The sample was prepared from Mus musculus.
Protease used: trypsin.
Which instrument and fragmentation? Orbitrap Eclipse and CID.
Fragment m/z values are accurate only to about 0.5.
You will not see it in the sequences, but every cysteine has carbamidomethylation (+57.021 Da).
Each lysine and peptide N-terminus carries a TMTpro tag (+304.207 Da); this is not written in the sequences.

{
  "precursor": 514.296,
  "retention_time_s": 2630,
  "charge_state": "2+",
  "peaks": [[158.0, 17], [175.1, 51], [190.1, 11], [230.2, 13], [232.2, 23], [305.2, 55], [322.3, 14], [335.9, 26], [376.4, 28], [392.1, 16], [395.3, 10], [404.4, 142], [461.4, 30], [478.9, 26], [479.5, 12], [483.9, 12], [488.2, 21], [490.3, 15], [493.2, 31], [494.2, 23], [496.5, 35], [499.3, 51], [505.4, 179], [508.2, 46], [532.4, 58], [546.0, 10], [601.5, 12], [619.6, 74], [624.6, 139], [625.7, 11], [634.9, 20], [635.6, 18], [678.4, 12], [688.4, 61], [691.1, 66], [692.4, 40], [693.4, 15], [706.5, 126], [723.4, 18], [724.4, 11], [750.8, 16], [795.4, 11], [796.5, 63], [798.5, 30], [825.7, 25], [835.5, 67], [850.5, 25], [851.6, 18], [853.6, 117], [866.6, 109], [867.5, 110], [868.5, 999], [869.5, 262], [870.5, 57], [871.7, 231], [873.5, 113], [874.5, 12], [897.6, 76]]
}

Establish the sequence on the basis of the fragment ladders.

With a charge of 2+, the precursor at m/z 514.296 amounts to 1026.577 Da as a neutral molecule.

y series, read from the C-terminus, beginning at water plus a proton (19.018):
y1 175.1: +156.1 = R
y? 496.5: +321.4 = a gap (residues unknown)
y? 624.6: +128.1 = a gap (could be Q, or A + G, in either order)
MH+ minus the last y ion: 403.0 = V with the terminal +304.21

b-ion series, N-terminus onward, starting at 1.007 (a proton):
b1 404.4: +403.4 = V with the terminal +304.21
b2 461.4: +57.0 = G
b3 532.4: +71.0 = A
b4 619.6: +87.2 = S
b5 706.5: +86.9 = S
b6 853.6: +147.1 = F
Gap between the last b ion and the whole peptide (MH+, less water): 156.0 = R

The match is VGASSFR (calculated mass 1026.578 Da).

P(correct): 99%
Labelled peaks:
prec-H2O++	505.4
b1	404.4
y6	624.6
b5	706.5
b6	853.6
b4	619.6
b6-H2O	835.5
b5-H2O	688.4
b3	532.4
y2-NH3	305.2
y1	175.1
y4	496.5
b2	461.4
a1	376.4
a6	825.7
y6 isotope	625.7